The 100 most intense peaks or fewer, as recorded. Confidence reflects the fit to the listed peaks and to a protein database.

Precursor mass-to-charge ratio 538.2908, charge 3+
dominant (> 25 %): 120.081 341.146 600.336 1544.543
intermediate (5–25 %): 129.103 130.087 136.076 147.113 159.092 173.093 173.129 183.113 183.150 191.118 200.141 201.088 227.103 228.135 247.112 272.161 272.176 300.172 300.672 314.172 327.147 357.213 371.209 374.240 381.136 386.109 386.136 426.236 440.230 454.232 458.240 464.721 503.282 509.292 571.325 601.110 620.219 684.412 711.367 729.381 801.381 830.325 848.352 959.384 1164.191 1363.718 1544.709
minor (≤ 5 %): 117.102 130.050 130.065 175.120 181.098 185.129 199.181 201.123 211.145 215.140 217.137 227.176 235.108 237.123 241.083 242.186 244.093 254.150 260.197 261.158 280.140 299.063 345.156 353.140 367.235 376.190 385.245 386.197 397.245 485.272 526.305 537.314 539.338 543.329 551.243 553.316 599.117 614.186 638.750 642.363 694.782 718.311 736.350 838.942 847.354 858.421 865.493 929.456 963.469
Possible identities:
#1 WLLSALAEEPENIK 0.99
Modifications: none; Calculated monoisotopic mass: 1611.8508 Da; Explained intensity: 44%; Bonds covered: 10 of 13; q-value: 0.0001; Order taken from the database: W1-L2, L3-A5
Annotation: 147.113 y1 | 260.197 y2 | 374.240 y3 | 503.282 y4 | 600.336 y5 | 300.672 y5++ | 729.381 y6 | 858.421 y7 | 929.456 y8 | 300.172 b2 | 571.325 b5 | 684.412 b6 | 129.103 y1-H2O | 130.087 y1-NH3 | 242.186 y2-H2O | 357.213 y3-NH3 | 485.272 y4-H2O | 711.367 y6-H2O | 553.316 b5-H2O | 272.176 a2 | 543.329 a5 | 254.150 internal-LSA-H2O | 272.161 internal-LSA | 314.172 internal-LAE | 341.146 internal-PEN | 385.245 internal-LLSA | 454.232 internal-PENI | 159.092 Imm-W

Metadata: Recorded for this sample: organism: Treponema phagedenis; material: cell pellet. Proteins were proteolysed with trypsin. Instrument = Q Exactive.